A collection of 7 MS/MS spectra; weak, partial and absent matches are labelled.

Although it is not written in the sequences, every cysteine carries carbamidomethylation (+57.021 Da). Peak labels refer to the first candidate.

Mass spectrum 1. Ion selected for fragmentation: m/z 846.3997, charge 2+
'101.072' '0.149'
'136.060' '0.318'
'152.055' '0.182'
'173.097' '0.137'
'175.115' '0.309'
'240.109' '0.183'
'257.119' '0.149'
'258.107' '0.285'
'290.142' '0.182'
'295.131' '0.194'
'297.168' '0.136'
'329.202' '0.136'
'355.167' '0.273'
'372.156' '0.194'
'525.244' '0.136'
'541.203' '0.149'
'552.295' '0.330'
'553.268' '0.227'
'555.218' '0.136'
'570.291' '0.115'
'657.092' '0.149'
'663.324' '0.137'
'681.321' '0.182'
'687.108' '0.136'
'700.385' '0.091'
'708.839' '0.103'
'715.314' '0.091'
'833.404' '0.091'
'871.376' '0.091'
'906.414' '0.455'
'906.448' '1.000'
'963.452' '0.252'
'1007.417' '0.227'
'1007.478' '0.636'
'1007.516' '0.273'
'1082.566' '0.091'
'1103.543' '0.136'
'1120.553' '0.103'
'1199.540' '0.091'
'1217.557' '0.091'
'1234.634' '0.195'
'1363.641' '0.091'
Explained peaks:
101.072 imm Q
290.142 y2
681.321 y5
906.448 y7
1007.478 y8
1103.543 y9-NH3
1120.553 y9
1217.557 y10-NH3
1363.641 y11
Proposed peptides:
1. AEQENITPQEYVDR, 0.90

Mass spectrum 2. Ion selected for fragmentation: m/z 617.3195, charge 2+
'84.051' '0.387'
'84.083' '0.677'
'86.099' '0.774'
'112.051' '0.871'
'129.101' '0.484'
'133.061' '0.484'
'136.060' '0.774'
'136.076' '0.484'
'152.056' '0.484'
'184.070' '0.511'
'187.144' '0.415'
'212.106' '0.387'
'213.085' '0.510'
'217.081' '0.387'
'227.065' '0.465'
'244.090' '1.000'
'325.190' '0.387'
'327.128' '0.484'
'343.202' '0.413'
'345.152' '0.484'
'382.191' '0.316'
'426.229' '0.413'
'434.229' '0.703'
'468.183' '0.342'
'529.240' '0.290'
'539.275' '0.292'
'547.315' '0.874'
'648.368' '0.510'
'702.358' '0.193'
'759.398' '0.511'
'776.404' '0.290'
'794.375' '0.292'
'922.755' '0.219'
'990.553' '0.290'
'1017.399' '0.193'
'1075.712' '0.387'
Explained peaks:
86.099 imm L/I
227.065 b2-NH3
244.090 b2
325.190 int(QTL-H2O)
327.128 b3-H2O
343.202 int(QTL)
434.229 y4
547.315 y5
648.368 y6
759.398 y7-NH3
776.404 y7
990.553 y9
Proposed peptides:
1. DQTLQTIASEK, 0.99

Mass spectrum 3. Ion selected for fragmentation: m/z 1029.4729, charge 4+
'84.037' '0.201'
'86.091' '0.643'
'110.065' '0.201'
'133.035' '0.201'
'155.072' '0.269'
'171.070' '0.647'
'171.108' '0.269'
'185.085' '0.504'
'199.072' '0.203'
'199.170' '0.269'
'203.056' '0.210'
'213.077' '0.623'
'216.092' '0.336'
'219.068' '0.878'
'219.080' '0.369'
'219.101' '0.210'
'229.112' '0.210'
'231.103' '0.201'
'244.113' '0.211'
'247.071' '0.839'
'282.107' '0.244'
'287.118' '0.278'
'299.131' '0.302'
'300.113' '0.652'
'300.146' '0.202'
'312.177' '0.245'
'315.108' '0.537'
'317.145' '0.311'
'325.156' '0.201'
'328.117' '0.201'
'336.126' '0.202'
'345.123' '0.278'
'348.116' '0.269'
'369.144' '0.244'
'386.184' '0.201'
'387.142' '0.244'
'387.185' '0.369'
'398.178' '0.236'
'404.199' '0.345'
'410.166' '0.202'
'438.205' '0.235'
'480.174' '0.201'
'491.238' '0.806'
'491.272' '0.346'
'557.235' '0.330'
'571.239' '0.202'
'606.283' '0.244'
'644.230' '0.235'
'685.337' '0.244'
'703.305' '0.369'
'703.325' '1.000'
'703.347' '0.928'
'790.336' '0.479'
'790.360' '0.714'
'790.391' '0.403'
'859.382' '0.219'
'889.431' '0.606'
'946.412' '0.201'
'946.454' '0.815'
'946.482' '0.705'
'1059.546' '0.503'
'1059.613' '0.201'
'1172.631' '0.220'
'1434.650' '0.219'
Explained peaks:
219.080 a2
247.071 b2
348.116 b3
387.185 y3-NH3
491.238 y4
606.283 y5
703.325 y6
790.360 y7
889.431 y8
946.454 y9
1059.546 y10
1172.631 y11
Proposed peptides:
1. DMTPGCTTEACDFRDSHESFAELDAVIIGVSPDSQEK, 0.90

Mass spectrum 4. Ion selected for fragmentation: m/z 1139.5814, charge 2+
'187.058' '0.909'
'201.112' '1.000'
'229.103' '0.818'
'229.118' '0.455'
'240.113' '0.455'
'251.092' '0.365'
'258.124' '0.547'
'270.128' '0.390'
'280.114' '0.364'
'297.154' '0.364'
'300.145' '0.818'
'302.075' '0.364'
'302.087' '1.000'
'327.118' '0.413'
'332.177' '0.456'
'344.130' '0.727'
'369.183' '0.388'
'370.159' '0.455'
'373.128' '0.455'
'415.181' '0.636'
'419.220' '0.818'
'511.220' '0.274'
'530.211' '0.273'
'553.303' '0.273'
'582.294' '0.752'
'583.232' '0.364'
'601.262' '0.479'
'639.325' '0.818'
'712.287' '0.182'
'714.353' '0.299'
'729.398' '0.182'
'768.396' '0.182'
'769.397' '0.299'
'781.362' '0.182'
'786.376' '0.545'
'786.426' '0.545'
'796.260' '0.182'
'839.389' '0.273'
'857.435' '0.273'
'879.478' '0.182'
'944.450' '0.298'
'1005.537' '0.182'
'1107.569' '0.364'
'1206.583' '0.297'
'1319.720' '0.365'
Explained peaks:
415.181 b4
419.220 y4
530.211 b5
582.294 y5
786.376 y7
839.389 y8-H2O
944.450 y9
1206.583 y11
Proposed peptides:
1. DADLDLAASSIVYSAFGYSGQK, 0.90

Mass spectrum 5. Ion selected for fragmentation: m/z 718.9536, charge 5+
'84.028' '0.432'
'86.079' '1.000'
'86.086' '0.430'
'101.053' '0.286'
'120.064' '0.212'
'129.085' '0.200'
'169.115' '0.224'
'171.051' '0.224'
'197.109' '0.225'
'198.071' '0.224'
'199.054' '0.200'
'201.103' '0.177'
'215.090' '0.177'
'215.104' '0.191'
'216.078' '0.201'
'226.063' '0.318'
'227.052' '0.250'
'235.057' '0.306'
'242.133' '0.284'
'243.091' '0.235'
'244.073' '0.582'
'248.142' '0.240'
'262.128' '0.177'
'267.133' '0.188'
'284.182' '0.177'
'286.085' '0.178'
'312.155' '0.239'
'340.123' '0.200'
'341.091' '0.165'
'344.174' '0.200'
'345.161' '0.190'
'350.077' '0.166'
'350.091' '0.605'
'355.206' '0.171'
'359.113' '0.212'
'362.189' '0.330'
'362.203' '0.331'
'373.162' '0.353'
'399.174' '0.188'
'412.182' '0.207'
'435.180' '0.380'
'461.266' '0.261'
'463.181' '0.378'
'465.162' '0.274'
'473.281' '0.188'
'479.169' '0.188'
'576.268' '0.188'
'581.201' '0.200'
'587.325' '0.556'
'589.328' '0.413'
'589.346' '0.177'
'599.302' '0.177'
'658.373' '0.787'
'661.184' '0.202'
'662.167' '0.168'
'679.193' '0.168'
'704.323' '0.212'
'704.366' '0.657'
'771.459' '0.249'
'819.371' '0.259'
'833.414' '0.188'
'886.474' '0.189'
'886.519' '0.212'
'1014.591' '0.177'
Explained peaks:
463.181 b4
473.281 y4
576.268 b5
587.325 y5
658.373 y6
704.323 b6
771.459 y7
819.371 b7
886.474 y8
Proposed peptides:
1. M(ox)SDLLQDVNQQLDQTANTLESTDQDIANQIRG, 0.90

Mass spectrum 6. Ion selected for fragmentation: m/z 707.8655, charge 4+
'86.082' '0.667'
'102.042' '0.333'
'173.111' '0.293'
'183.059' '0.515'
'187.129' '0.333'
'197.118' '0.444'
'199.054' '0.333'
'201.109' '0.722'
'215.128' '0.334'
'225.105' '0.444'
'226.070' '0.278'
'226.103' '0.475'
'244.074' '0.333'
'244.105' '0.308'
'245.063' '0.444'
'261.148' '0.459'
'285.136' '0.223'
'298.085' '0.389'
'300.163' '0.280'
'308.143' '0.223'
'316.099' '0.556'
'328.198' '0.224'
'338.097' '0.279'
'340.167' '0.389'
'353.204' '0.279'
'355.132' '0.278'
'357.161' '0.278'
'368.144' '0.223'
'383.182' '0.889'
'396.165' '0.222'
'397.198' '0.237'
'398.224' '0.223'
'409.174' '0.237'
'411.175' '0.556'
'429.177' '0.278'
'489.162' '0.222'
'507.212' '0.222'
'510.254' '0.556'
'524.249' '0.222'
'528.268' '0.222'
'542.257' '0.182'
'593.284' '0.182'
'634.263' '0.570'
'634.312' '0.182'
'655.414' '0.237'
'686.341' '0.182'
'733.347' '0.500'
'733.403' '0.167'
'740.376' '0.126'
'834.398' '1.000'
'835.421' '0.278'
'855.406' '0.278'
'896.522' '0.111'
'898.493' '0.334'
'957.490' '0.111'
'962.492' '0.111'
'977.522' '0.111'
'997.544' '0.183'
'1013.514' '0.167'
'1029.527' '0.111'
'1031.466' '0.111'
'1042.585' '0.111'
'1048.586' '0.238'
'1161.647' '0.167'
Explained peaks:
409.174 y7-NH3²⁺
510.254 b5-H2O
528.268 b5
634.263 y5
733.347 y6
834.398 y7
Proposed peptides:
1. EADIVIEQVNAIENELTITVDEENK, 0.60
2. something else, 0.40

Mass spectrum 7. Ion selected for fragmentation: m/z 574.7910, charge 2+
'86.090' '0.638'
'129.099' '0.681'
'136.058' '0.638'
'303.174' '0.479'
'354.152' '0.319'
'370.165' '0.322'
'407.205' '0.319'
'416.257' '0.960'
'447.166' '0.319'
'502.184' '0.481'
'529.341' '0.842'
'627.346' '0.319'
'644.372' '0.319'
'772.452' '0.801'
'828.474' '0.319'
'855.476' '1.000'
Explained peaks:
303.174 y3
416.257 y4
529.341 y5
627.346 y6-NH3
644.372 y6
Proposed peptides:
1. TQM(ox)QDIIAGR, 0.90

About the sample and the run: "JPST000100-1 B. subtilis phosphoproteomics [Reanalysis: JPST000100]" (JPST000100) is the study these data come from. The sample was sourced from Bacillus subtilis. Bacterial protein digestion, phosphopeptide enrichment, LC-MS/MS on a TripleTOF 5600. Proteins were digested with trypsin. Note that the instrument was TripleTOF 5600.